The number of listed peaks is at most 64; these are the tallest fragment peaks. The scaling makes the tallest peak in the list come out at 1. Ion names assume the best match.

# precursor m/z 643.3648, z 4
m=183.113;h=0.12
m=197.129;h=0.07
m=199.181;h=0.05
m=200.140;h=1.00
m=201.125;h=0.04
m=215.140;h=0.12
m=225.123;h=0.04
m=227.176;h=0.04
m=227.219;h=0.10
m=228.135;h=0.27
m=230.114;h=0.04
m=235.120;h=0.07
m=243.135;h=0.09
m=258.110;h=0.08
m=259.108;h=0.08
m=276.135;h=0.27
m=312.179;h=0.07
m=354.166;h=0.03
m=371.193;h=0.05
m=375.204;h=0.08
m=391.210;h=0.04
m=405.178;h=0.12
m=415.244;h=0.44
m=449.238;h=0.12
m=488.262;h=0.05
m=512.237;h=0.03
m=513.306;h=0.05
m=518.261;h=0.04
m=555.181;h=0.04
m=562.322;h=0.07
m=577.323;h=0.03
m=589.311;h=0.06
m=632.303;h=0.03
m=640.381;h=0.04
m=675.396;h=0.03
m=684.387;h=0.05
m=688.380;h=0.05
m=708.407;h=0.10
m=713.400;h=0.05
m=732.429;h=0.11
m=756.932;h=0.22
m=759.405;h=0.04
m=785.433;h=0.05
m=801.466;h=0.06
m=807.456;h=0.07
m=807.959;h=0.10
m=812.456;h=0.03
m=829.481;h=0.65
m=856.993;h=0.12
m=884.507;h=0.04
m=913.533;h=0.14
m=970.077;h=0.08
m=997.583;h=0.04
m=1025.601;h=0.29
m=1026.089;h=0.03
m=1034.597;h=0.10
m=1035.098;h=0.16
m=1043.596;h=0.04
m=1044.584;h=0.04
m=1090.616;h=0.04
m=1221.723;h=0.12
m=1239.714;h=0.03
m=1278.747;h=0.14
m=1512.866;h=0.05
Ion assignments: 312.179 = y2 +HR, 449.238 = y3 +H, 225.123 = y3 2+, 562.322 = y4 +I, 732.429 = y6 +GL, 829.481 = y7 +P, 415.244 = y7 2+, 1025.601 = y9 +PV, 513.306 = y9 2+, 1221.723 = y11 +PV, 1278.747 = y12 +G, 708.407 = y13 2+ +H, 1512.866 = y14 +P, 756.932 = y14 2+, 807.456 = y15 2+ +T, 856.993 = y16 2+ +V, 913.533 = y17 2+ +L, 970.077 = y18 2+ +L, 1034.597 = y19 2+ +E, 228.135 = b2 +NI, 375.204 = b3 +F, 632.303 = b5 +QE, 812.456 = y7-NH3, 1026.089 = y19-NH3 2+, 200.140 = a2, 183.113 = internal VT-H2O, 197.129 = internal PV, 199.181 = internal LL-CO, 201.125 = internal VT, 215.140 = internal EL-CO, 227.176 = internal LL, 230.114 = internal QE-CO, 235.120 = internal PH, 243.135 = internal EL, 258.110 = internal QE, 276.135 = internal FQ, 371.193 = internal QEL, 391.210 = internal HGPV, 405.178 = internal FQE, 488.262 = internal PHGPV, 518.261 = internal IFQE, 807.959 = y15 2+ 13C, 1035.098 = y19 2+ 13C
Matches:
1. NIFQELLVTPHGPVPVPGLIHHR (0.99)
Modified residues: none
Chemical formula: C120H188N34O29
Calculated mass: 2569.4281 Da
Bond coverage: 17 of 22
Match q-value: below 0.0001
Protein match: Eukaryotic translation initiation factor 4E transporter isoform X1 (eif4enif1, A0AC58JRD3)
Protein positions: 527-549
Neutral mass: 2569.430 Da

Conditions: Taxon: Danio rerio. The protein sample was treated with trypsin for digestion. Fragmented by HCD.